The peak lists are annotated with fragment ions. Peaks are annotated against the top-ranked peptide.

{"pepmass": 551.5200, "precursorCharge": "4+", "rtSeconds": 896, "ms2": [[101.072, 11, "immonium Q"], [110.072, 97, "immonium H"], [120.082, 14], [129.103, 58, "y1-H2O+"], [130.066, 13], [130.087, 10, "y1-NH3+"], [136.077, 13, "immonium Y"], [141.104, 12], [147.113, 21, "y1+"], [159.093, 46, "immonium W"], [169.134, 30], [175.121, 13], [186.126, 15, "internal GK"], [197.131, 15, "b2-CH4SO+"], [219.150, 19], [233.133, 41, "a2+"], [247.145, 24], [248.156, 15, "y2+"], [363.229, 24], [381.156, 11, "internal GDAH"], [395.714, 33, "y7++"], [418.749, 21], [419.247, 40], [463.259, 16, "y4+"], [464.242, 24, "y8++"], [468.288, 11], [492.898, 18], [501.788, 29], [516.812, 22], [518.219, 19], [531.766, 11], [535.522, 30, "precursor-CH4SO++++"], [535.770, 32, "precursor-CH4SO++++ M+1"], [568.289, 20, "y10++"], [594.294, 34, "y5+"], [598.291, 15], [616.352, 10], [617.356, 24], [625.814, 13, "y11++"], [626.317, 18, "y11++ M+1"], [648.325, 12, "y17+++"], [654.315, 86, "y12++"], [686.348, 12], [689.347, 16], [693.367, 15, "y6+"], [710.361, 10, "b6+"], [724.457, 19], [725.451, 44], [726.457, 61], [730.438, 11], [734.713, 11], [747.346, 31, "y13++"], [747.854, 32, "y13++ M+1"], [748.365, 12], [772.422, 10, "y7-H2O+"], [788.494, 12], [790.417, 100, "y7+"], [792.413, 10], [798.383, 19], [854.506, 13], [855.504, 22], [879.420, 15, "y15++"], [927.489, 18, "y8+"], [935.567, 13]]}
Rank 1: M[+15.9949]LGKYTWGDAHHPVMSQTK - secure, 99%
Mods: oxidation on M1; Precursor error: +7.2 ppm; Matched intensity: 58%; Bond coverage: 13 of 18; Protein: Cytochrome-c oxidase (DEACI_0711, A0A8S0WEF1); Precursor neutral mass: 2202.051 Da; Residues the ladder does not order: M1-L2, G3-K4, Y5-T6, A10-H11, S16-Q17

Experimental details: Biological source: Acididesulfobacillus acetoxydans. Digested with trypsin. Precursors were fragmented using HCD; instrument: Orbitrap Exploris 480.